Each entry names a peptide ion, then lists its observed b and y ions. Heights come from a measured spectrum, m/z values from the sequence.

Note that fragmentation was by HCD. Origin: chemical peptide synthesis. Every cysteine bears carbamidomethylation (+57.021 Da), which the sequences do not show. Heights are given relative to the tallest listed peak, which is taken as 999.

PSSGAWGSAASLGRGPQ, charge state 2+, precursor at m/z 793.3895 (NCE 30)
1. (1488.719 : 70) y16+
2. (1401.687 : 150) y15+
3. (1314.655 : 130) y14+
4. (1257.633 : 120) y13+
5. (1186.596 : 569) y12+
6. (1000.517 : 999) y11+
7. (959.422 : 40) b11+
8. (943.496 : 350) y10+
9. (872.390 : 50) b10+
10. (856.464 : 270) y9+
11. (801.353 : 60) b9+
12. (785.426 : 390) y8+
13. (730.315 : 30) b8+
14. (714.389 : 340) y7+
15. (701.347 : 30) y15++
16. (671.829 : 40) b15++
17. (643.283 : 80) b7+
18. (627.357 : 110) y6+
19. (593.802 : 40) y12++
20. (586.262 : 200) b6+
21. (514.273 : 250) y5+
22. (400.183 : 340) b5+
23. (329.146 : 90) b4+
24. (301.151 : 90) y3+
25. (272.124 : 100) b3+
26. (244.129 : 210) y2+
27. (185.092 : 140) b2+
28. (147.076 : 210) y1+

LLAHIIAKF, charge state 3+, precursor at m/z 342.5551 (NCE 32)
1. (728.445 : 80) y6+
2. (591.386 : 210) y5+
3. (548.355 : 180) b5+
4. (478.302 : 220) y4+
5. (435.271 : 999) b4+
6. (400.245 : 140) y7++
7. (365.218 : 360) y3+
8. (364.726 : 320) y6++
9. (298.213 : 70) b3+
10. (294.181 : 480) y2+
11. (227.175 : 190) b2+
12. (166.086 : 799) y1+

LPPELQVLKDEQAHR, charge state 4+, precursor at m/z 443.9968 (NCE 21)
1. (733.392 : 20) y12++
2. (668.870 : 40) y11++
3. (612.328 : 20) y10++
4. (553.965 : 190) y14+++
5. (548.299 : 40) y9++
6. (521.614 : 999) y13+++
7. (498.765 : 30) y8++
8. (442.223 : 20) y7++
9. (211.144 : 90) b2+

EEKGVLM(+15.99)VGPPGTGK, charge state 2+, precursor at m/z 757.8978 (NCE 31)
1. (1256.703 : 30) y13+
2. (1128.608 : 440) y12+
3. (1071.587 : 160) y11+
4. (972.518 : 500) y10+
5. (959.487 : 100) b9+
6. (902.465 : 40) b8+
7. (859.434 : 360) y9+
8. (712.399 : 390) y8+
9. (693.376 : 120) y14++
10. (656.361 : 130) b6+
11. (628.855 : 500) y13++
12. (613.330 : 999) y7+
13. (556.309 : 719) y6+
14. (543.277 : 240) b5+
15. (459.256 : 260) y5+
16. (444.209 : 140) b4+
17. (387.187 : 50) b3+
18. (362.203 : 50) y4+
19. (305.182 : 110) y3+
20. (259.092 : 50) b2+
21. (204.134 : 170) y2+
22. (147.113 : 150) y1+

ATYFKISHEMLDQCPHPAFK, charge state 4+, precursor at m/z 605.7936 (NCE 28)
1. (1099.499 : 158) y9+
2. (984.472 : 184) y8+
3. (905.424 : 302) y15++
4. (856.413 : 184) y7+
5. (848.882 : 158) y14++
6. (783.710 : 158) y19+++
7. (758.687 : 237) b19+++
8. (750.027 : 999) y18+++
9. (736.837 : 250) y12++
10. (718.848 : 158) b12++
11. (709.664 : 66) b18+++
12. (696.383 : 868) y6+
13. (695.673 : 710) y17+++
14. (672.315 : 394) y11++
15. (653.634 : 66) b16+++
16. (646.650 : 539) y16+++
17. (606.795 : 250) y10++
18. (604.792 : 131) b10++
19. (603.952 : 263) y15+++
20. (599.330 : 145) y5+
21. (566.257 : 79) y14+++
22. (539.272 : 473) b9++
23. (537.247 : 79) y13+++
24. (492.740 : 158) y8++
25. (474.751 : 158) b8++
26. (462.271 : 789) y4+
27. (428.710 : 53) y7++
28. (365.218 : 39) y3+
29. (348.695 : 184) y6++
30. (336.155 : 53) b3+
31. (294.181 : 66) y2+
32. (173.092 : 565) b2+
33. (147.113 : 421) y1+

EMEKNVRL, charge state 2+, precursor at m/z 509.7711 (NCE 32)
1. (758.452 : 999) y6+
2. (629.409 : 789) y5+
3. (501.314 : 519) y4+
4. (445.250 : 290) y7++
5. (444.224 : 939) b7++
6. (387.271 : 270) y3+
7. (379.730 : 100) y6++
8. (315.208 : 210) y5++
9. (288.203 : 200) y2+
10. (261.090 : 230) b2+
11. (132.102 : 120) y1+

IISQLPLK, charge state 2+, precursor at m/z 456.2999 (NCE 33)
1. (798.508 : 290) y7+
2. (685.424 : 999) y6+
3. (598.392 : 20) y5+
4. (470.334 : 180) y4+
5. (442.266 : 30) b4+
6. (357.250 : 949) y3+
7. (260.197 : 80) y2+
8. (227.175 : 150) b2+
9. (147.113 : 240) y1+

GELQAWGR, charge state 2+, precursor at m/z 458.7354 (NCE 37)
1. (730.399 : 340) y6+
2. (617.315 : 579) y5+
3. (489.257 : 999) y4+
4. (418.220 : 340) y3+
5. (300.155 : 170) b3+
6. (232.140 : 260) y2+
7. (187.071 : 360) b2+
8. (175.119 : 230) y1+

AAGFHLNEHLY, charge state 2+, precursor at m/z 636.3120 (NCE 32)
1. (1129.542 : 70) y9+
2. (977.459 : 340) b9+
3. (925.453 : 210) y7+
4. (840.400 : 799) b8+
5. (788.394 : 120) y6+
6. (711.357 : 130) b7+
7. (675.310 : 150) y5+
8. (600.793 : 140) y10++
9. (597.314 : 110) b6+
10. (565.275 : 100) y9++
11. (545.775 : 220) b10++
12. (489.233 : 999) b9++
13. (484.230 : 120) b5+
14. (463.230 : 230) y7++
15. (432.224 : 260) y3+
16. (295.165 : 250) y2+
17. (200.103 : 150) b3+
18. (182.081 : 200) y1+
19. (143.081 : 110) b2+

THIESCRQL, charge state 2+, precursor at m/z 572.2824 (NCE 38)
1. (905.451 : 999) y7+
2. (792.367 : 879) y6+
3. (663.324 : 280) y5+
4. (576.292 : 40) y4+
5. (521.759 : 120) y8++
6. (416.262 : 20) y3+
7. (352.198 : 160) b3+
8. (239.114 : 929) b2+